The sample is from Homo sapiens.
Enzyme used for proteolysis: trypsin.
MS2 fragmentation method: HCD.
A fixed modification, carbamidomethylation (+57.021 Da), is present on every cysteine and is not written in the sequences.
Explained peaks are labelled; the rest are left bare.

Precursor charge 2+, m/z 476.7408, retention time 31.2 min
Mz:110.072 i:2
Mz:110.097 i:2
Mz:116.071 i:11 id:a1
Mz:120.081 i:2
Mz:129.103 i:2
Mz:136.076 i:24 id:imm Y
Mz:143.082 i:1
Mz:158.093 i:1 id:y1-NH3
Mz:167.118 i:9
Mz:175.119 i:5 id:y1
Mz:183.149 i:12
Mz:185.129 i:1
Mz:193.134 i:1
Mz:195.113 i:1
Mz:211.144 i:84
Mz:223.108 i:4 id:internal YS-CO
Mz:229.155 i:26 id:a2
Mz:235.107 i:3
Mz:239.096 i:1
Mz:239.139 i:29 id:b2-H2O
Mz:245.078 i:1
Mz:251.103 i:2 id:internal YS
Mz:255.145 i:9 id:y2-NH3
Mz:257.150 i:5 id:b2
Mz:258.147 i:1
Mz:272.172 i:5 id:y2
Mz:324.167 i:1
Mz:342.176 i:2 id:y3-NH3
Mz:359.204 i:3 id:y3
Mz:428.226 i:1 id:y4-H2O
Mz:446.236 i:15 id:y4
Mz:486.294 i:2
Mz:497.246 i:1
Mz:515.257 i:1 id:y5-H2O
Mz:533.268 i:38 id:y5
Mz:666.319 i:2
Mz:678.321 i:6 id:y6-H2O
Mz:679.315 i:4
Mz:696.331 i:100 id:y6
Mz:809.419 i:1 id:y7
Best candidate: (+42.01)-TLYSSSPR (99%)
Elemental formula: C41H65N11O15
Precursor error: +0.9 ppm
Matched intensity: 68%
Cleavages seen: 7 of 7
Protein: Plasma protease C1 inhibitor (SERPING1, P05155)
Neutral mass: 951.467 Da
Order not shown by the fragments: none